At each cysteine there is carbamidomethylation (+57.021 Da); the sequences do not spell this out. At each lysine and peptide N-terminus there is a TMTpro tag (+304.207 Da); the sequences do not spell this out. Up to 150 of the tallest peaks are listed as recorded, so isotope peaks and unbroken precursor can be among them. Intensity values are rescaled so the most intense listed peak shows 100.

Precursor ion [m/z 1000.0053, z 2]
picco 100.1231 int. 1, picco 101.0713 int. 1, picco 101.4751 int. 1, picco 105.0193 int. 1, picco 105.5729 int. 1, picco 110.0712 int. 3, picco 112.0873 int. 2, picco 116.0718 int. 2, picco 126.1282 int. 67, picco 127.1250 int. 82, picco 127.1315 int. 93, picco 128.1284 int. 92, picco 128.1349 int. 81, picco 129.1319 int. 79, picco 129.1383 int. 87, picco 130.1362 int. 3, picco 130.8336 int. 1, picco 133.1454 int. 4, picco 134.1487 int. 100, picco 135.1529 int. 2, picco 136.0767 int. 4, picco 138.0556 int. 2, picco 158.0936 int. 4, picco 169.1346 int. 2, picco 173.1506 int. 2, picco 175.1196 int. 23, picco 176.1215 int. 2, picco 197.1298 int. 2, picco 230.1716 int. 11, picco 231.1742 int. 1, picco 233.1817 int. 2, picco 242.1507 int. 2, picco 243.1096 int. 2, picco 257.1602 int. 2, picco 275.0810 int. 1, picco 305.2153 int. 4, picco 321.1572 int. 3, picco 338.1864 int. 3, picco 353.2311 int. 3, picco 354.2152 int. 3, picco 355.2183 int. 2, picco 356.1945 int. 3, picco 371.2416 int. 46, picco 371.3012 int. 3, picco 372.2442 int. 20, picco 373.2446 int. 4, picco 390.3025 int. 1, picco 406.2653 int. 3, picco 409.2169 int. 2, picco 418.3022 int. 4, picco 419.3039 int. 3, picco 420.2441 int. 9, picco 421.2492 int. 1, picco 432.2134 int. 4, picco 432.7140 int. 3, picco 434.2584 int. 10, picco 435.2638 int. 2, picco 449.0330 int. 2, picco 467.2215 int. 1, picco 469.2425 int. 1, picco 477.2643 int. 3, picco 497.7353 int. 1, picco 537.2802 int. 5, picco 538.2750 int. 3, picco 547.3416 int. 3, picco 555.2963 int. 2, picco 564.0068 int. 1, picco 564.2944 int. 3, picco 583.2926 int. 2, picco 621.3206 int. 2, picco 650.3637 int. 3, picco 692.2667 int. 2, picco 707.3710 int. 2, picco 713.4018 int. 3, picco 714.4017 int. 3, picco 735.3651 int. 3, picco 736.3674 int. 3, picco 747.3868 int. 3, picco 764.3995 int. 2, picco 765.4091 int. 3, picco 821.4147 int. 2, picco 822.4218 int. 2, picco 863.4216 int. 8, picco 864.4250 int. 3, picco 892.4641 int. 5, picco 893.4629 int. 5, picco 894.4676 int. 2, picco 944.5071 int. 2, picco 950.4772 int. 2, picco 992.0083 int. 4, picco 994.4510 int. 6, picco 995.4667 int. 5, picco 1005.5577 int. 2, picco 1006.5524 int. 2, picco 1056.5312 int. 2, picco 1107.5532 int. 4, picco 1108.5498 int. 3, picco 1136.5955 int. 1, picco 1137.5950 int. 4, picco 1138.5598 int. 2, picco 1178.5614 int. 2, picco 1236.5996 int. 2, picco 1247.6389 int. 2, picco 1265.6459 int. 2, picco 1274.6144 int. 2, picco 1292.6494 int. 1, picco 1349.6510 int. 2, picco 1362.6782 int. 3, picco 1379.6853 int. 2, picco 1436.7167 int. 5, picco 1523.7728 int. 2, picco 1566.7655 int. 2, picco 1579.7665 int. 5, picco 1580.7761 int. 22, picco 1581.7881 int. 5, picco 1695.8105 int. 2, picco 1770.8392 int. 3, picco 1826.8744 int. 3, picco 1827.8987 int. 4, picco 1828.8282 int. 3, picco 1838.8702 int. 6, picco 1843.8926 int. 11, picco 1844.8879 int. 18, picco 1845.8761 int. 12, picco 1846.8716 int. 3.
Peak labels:
175.1196 → y1 +R
338.1864 → y2 +Y
409.2169 → y3 +A
537.2802 → y4 +Q
650.3637 → y5 +I
764.3995 → y6 +N
892.4641 → y7 +Q
1005.5577 → y8 +L
1136.5955 → y9 +M
1579.7665 → y14
420.2441 → b1 +D
477.2643 → b2 +G
564.2944 → b3 +S
621.3206 → b4 +G
735.3651 → b5 +N
863.4216 → b6 +Q
994.4510 → b7 +M
1107.5532 → b8 +L
1349.6510 → b10 +QN
158.0936 → y1-NH3
321.1572 → y2-NH3
747.3868 → y6-NH3
1247.6389 → y10-NH3
707.3710 → a5
356.1945 → internal LQN
101.0713 → imm. Q
112.0873 → imm. R-NH3
136.0767 → imm. Y
305.2153 → tag ion
126.1282 → tag reporter
127.1250 → tag reporter
127.1315 → tag reporter
128.1284 → tag reporter
128.1349 → tag reporter
129.1319 → tag reporter
129.1383 → tag reporter
130.1362 → tag reporter
133.1454 → tag reporter
134.1487 → tag reporter
135.1529 → tag reporter
176.1215 → y1 M+1
421.2492 → b1 M+1
736.3674 → b5 M+1
864.4250 → b6 M+1
893.4629 → y7 M+1
894.4676 → y7 M+2
1006.5524 → y8 M+1
1108.5498 → b8 M+1
Hits: {"DGSGNQMLQNIQAYR": 0.99}
Modified residues: only the fixed ones; Intensity explained: 72%; Backbone bonds with an ion: 14 of 14; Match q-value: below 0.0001; Species: Mus musculus; Neutral mass: 1997.996 Da

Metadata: Organism of origin: Mus musculus. Sample details: material: medial prefrontal cortex. Proteolysis: trypsin. Spectra from Orbitrap Fusion Lumos.